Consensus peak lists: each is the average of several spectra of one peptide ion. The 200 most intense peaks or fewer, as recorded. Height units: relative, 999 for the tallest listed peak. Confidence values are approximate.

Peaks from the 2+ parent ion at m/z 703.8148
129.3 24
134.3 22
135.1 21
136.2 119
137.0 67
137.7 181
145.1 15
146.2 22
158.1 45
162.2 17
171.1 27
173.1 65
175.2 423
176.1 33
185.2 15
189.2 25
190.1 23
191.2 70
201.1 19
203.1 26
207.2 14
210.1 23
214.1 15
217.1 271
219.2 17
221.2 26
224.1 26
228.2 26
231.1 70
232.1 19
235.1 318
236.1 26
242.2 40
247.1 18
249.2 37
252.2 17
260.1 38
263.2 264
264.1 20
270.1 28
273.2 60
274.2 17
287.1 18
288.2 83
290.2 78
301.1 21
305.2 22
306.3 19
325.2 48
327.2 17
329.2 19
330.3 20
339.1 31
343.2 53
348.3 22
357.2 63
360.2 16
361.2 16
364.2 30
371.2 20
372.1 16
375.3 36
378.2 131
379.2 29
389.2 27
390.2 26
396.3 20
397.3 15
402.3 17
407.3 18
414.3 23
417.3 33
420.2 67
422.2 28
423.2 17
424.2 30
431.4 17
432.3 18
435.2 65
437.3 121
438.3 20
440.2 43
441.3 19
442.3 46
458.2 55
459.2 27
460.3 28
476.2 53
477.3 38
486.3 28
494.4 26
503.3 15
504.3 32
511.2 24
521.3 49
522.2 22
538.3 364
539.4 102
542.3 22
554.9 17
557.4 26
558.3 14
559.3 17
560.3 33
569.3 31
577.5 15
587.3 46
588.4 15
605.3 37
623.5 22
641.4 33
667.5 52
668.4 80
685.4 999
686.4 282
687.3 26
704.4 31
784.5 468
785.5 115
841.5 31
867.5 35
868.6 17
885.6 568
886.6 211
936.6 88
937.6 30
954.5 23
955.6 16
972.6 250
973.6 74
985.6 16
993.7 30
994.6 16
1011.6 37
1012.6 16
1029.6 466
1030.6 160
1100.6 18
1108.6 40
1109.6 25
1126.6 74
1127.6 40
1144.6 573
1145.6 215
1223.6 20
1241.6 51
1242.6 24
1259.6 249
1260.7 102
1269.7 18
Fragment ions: 175.2 is y1 +R, 290.2 is y2 +D, 437.3 is y3 +F, 538.3 is y4 +T, 685.4 is y5 +F, 784.5 is y6 +V, 885.6 is y7 +T, 972.6 is y8 +S, 1029.6 is y9 +G, 1144.6 is y10 +D, 1259.6 is y11 +D, 263.2 is b2 +FD, 378.2 is b3 +D, 435.2 is b4 +G, 273.2 is y2-NH3, 420.2 is y3-NH3, 521.3 is y4-NH3, 667.5 is y5-H2O, 668.4 is y5-NH3, 867.5 is y7-H2O, 954.5 is y8-H2O, 1011.6 is y9-H2O, 1126.6 is y10-H2O, 1241.6 is y11-H2O, 417.3 is b4-H2O, 504.3 is b5-H2O, 605.3 is b6-H2O, 235.1 is a2, 379.2 is b3 M+1, 438.3 is y3 M+1, 539.4 is y4 M+1, 686.4 is y5 M+1, 785.5 is y6 M+1, 886.6 is y7 M+1, 973.6 is y8 M+1, 1030.6 is y9 M+1, 1145.6 is y10 M+1, 1260.7 is y11 M+1
What it could be:
  FDDGSTVFTFDR | 0.99
Modified residues: none
Monoisotopic mass: 1405.6150 Da
Cleavages seen: 11 of 11
Residues whose order the peaks leave open: none

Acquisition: organism=Zea mays. Precursors were fragmented using HCD. Fragment m/z values are accurate only to about 0.5.